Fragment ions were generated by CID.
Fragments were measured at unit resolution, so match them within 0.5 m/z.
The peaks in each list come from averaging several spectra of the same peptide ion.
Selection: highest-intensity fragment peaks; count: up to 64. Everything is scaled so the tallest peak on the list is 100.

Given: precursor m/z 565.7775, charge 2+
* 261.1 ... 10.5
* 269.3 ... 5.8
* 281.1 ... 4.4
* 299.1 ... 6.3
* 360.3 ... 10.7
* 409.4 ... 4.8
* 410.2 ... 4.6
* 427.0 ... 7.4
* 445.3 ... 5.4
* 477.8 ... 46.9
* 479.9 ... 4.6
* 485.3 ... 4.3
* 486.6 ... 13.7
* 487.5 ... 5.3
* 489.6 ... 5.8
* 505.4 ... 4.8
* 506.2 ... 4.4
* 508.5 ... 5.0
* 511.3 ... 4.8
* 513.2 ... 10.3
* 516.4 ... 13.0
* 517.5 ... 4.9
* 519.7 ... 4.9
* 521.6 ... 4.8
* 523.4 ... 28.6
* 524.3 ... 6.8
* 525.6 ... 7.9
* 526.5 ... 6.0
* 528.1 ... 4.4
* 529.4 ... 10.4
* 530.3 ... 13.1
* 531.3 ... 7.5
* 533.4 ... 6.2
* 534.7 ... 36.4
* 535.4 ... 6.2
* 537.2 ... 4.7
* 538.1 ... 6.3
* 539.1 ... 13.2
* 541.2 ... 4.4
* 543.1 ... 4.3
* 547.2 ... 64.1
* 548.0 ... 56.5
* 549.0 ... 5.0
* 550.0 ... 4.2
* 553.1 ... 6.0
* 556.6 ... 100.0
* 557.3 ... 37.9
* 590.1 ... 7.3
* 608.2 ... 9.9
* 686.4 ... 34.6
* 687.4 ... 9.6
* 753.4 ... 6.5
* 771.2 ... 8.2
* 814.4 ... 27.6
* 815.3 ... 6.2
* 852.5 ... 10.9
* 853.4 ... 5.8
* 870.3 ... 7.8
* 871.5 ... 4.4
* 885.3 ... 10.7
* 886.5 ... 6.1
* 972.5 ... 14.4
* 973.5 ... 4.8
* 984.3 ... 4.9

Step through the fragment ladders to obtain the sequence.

The precursor, m/z 565.7775 with charge state 2+, has neutral mass 1129.540 Da.

Reading from the C-terminal end, the y series starts at water plus a proton (19.018):
y2 261.1: +242.1 = a mass that would fit E + L/I, or K/Q + N
y3 360.3: +99.2 = V
y4 523.4: +163.1 = Y
y5 686.4: +163.0 = Y
y6 814.4: +128.0 = K/Q
y7 885.3: +70.9 = A
y8 972.5: +87.2 = S
Gap between the last y ion and the whole peptide (MH+): 158.0 = a mass that would fit A + S, or G + T

b series, read from the N-terminus, beginning at a proton (1.007):
b(n) 445.3: +444.3 = a gap, left open
b(n) 608.2: +162.9 = Y
b(n) 771.2: +163.0 = Y
b(n) 870.3: +99.1 = V
b(n) 984.3: +114.0 = N
From the last b ion to the whole peptide (MH+, less water): 128.2 = K/Q

Reading, N- to C-terminus: [158.0]SA(K/Q)YYVN(K/Q) (unresolved stretches are given as masses).

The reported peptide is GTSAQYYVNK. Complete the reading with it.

The gap of 158.0 is GT, calculated 158.069.
Calculated mass 1129.540 Da; observed 1129.540 Da.

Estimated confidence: confident, 99%
Interpreted peaks: 261.1 -> y2; 360.3 -> y3; 523.4 -> y4; 686.4 -> y5; 814.4 -> y6; 885.3 -> y7; 972.5 -> y8; 486.6 -> y8(2+); 445.3 -> b5; 608.2 -> b6; 771.2 -> b7; 870.3 -> b8; 984.3 -> b9; 477.8 -> y8-H2O(2+); 299.1 -> b4-H2O; 753.4 -> b7-H2O; 852.5 -> b8-H2O; 556.6 -> parent-H2O(2+); 524.3 -> y4 13C; 687.4 -> y5 13C; 815.3 -> y6 13C; 973.5 -> y8 13C